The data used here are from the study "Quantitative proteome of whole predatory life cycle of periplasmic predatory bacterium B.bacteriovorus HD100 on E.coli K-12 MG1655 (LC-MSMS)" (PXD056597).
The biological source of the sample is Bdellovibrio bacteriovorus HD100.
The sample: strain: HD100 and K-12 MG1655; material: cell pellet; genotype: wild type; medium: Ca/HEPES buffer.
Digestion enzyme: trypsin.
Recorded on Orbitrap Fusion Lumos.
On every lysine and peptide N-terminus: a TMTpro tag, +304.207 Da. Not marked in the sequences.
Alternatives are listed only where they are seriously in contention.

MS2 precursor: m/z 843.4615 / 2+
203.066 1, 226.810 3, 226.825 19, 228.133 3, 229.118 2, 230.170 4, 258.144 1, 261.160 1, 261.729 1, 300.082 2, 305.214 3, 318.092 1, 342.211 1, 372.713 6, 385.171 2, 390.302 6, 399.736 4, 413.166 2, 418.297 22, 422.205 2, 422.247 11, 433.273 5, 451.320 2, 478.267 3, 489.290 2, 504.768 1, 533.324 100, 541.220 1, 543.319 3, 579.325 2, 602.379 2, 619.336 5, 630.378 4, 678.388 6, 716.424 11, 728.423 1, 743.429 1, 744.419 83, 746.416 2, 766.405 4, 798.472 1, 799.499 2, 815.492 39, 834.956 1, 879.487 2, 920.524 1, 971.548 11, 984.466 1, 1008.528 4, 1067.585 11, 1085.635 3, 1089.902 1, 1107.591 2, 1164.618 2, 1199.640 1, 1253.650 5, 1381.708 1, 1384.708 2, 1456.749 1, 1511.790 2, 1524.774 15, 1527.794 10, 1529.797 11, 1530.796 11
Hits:
  QADFIEVGYALR (high)
Modified residues: only the fixed ones | Chemical formula: C71[13C]7H121N17[15N]2O22 | Backbone bonds with an ion: 8 of 11 | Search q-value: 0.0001 | Organism: Bdellovibrio bacteriovorus | Observed mass: 1684.908 Da | Order taken from the database: A2-D3, Y9-L11
Labelled peaks: 305.214: whole tag, 342.211: y3-NH3, 433.273: b1, 579.325: y5, 619.336: b3, 678.388: y6, 766.405: b4, 834.956: p-NH3++, 879.487: b5, 920.524: y8, 1008.528: b6, 1067.585: y9, 1107.591: b7, 1164.618: b8, 1253.650: y11, 1381.708: b10-NH3, 1511.790: b11